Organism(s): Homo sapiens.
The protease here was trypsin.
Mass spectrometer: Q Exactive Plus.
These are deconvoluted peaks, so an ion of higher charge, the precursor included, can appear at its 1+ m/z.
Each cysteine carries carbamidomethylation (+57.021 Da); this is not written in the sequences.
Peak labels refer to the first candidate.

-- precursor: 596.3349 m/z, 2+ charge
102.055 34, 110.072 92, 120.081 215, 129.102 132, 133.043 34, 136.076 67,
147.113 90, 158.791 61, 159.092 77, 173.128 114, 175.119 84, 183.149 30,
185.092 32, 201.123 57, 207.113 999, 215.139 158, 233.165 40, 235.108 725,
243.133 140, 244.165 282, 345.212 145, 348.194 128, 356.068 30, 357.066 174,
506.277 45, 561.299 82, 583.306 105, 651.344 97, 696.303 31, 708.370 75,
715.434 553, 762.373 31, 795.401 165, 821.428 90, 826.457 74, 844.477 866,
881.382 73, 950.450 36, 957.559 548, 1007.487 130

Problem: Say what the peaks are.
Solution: immonium E 102.06, immonium F 120.08, y1-H2O+ 129.10, y1+ 147.11, internal SL-CO 173.13, internal SL 201.12, a2+ 207.11, internal LT 215.14, b2+ 235.11, internal IE 243.13, y2+ 244.17, y3+ 345.21, b3+ 348.19, y7+ 715.43, y8+ 844.48, y9+ 957.56

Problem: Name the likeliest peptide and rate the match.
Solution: SFIEGSLLTPK
Probability: 0.99

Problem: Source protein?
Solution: Oxysterol-binding protein 2 (OSBP2, Q969R2), residues 430 to 440.